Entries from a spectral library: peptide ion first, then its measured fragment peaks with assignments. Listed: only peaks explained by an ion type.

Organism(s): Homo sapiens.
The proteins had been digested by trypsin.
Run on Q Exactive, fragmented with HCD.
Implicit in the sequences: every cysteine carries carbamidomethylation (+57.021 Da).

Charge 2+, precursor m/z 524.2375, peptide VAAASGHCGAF
110.071 47 immonium H
115.087 62 int. AA-CO
120.081 150 immonium F
143.082 130 int. AA
143.118 855 a2
166.087 314 y1
171.113 999 b2
214.119 34 int. AAA
237.124 34 y2
242.150 437 b3
282.119 37 int. SGH
285.194 58 a4
313.188 70 b4
439.185 40 y9++
442.151 45 int. SGHC
454.176 63 y4
591.235 85 y5
648.256 150 y6
735.289 448 y7
806.326 399 y8
811.346 44 b9
859.348 57 y9-H2O
877.362 926 y9
882.388 111 b10
948.400 400 y10
Estimated confidence: 99%